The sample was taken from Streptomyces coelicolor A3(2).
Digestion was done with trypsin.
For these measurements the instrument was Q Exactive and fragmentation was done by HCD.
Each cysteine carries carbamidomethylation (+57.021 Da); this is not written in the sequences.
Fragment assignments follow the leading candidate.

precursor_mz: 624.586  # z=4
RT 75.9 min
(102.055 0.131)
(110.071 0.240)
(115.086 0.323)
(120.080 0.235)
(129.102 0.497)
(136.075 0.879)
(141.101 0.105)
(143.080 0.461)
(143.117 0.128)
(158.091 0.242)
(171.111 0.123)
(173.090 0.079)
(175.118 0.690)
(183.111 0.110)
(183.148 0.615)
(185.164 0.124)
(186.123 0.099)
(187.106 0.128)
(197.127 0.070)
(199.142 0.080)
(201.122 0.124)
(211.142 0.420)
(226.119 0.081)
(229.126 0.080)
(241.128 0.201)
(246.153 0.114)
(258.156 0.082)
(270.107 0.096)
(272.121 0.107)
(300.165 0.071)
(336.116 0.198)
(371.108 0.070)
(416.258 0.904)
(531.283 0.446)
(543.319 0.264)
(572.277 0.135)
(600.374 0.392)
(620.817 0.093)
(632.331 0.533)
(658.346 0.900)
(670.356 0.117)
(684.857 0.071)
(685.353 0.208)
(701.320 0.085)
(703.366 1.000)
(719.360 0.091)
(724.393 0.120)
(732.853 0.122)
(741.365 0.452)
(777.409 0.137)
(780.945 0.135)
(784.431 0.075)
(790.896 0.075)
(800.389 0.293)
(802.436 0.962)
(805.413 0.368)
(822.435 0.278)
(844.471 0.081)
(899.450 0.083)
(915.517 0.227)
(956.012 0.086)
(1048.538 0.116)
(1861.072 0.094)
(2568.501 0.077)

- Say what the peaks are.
  175.118 is y(1); 246.153 is y(2); 416.258 is y(4); 531.283 is y(5); 632.331 is y(6); 703.366 is y(7); 802.436 is y(8); 915.517 is y(9); 724.393 is y(14)(2+); 258.156 is b(2); 543.319 is b(5); 658.346 is b(6); 805.413 is b(7); 1048.538 is b(9); 741.365 is b(13)(2+); 790.896 is b(14)(2+); 158.091 is y(1)-NH3; 229.126 is y(2)-NH3; 300.165 is y(3)-NH3; 685.353 is y(7)-H2O; 784.431 is y(8)-H2O; 241.128 is b(2)-NH3; 732.853 is b(13)-NH3(2+); 115.086 is AA-CO internal; 143.080 is AA internal; 143.117 is VA-CO internal; 171.111 is VA internal; 173.090 is AT internal; 336.116 is DGY internal; 120.080 is immonium F; 136.075 is immonium Y

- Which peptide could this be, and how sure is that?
  * TRTLADFKDGYVNVLVATDVAAR, probability 99%

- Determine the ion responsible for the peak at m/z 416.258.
  m/z 416.258 is labelled y(4), which refers to the last 4 residues (VAAR), charge 1+.

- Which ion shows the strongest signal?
  mz=703.366; ion=y(7); description=the last 7 residues (ATDVAAR), charge 1+

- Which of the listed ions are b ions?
  b2, b5, b6, b7, b9, b13 and b14.